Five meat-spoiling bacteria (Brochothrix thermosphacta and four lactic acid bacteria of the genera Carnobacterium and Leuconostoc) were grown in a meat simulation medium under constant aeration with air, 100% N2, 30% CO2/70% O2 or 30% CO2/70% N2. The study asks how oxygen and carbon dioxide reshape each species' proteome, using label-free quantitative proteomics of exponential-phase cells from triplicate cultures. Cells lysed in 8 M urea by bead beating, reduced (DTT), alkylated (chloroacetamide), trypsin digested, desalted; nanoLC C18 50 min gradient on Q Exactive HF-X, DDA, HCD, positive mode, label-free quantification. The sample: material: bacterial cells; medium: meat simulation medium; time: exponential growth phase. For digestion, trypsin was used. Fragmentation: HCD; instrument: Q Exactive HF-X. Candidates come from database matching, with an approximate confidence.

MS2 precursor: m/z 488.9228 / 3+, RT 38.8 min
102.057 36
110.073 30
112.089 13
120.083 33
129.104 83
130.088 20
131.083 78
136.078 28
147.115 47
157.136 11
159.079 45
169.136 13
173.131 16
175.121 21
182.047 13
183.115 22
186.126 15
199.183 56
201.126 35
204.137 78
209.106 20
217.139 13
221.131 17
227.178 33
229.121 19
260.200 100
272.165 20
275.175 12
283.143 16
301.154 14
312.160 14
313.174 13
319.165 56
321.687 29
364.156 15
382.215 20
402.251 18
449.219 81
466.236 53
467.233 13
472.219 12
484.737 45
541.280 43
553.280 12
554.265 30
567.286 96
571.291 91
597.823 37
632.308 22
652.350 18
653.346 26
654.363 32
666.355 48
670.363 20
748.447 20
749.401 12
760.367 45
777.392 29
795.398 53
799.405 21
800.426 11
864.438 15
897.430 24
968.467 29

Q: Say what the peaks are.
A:
immonium E 102.057
immonium F 120.083
y1-H2O 129.104
y1-NH3 130.088
y1 147.115
y2-H2O 186.126
y2 204.137
b3-H2O 283.143
b3 301.154
y3 319.165
internal TFD 364.156
b4-H2O 382.215
y4 466.236
b6-H2O 553.280
b6-NH3 554.265
y5 567.286
b6 571.291
b7-H2O 652.350
y6 666.355
b7 670.363
y7-H2O 777.392
y7 795.398
b8 799.405

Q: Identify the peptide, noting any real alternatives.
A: DGKVNGVEVTFDGK (confidence 99%)
Apparently also in the isolation window: SALLIAHQDDINR [z=3] - b2 159.079, y1 175.121, b3 272.165, y3 402.251, y5 632.308, y6 760.367, y7 897.430, y8 968.467